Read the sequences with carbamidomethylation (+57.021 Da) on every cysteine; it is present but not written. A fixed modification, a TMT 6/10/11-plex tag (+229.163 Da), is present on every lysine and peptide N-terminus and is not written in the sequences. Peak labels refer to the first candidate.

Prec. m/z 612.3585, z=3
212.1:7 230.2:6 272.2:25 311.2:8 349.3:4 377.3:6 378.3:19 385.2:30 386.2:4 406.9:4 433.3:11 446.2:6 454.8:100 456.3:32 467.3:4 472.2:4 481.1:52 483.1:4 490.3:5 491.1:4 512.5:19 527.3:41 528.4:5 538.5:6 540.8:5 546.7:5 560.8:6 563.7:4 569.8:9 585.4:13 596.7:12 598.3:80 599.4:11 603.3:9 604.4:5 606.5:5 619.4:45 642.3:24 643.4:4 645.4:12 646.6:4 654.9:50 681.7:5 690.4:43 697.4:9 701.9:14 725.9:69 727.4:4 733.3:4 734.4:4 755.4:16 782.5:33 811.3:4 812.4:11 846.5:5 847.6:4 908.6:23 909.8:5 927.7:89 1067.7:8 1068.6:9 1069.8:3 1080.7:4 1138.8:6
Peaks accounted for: 272.2 (y(2)+ +PR); 385.2 (y(3)+ +L); 456.3 (y(4)+ +A); 527.3 (y(5)+ +A); 598.3 (y(6)+ +A); 697.4 (y(7)+ +V); 349.3 (y(7)++); 811.3 (y(8)+ +N); 908.6 (y(9)+ +P); 454.8 (y(9)++); 512.5 (y(10)++ +D); 1080.7 (y(11)+ +G); 540.8 (y(11)++); 472.2 (b(2)+ +EL); 585.4 (b(3)+ +L); 642.3 (b(4)+ +G); 755.4 (b(5)+ +L); 378.3 (b(5)++); 812.4 (b(6)+ +G); 927.7 (b(7)+ +D); 1138.8 (b(9)+ +PN); 569.8 (b(9)++); 619.4 (b(10)++ +V); 654.9 (b(11)++ +A); 690.4 (b(12)++ +A); 725.9 (b(13)++ +A); 782.5 (b(14)++ +L); 560.8 (b(9)-H2O++); 606.5 (precursor-H2O+++); 386.2 (y(3)+ iso1); 528.4 (y(5)+ iso1); 599.4 (y(6)+ iso1); 643.4 (b(4)+ iso1)
Candidate: ELLGLGDPNVAAALPR
Estimated confidence: secure
Elemental formula: C79[13C]4H140N21[15N]O24
Theoretical neutral mass: 1834.0515 Da
Precursor error: +1.2 ppm
Protein: 26S proteasome non-ATPase regulatory subunit 13 A (PAPYR_327, A0ABQ8UW10)

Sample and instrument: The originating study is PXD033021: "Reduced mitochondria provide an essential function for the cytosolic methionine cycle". The sample comes from Paratrimastix pyriformis. The sample: material: cells; tmt channels: differential centrifugation subcellular fractions (LOPIT). Digested with trypsin. Spectra were acquired by CID fragmentation; the instrument was Orbitrap Fusion. Fragment masses are of low resolution, good to about 0.5 m/z.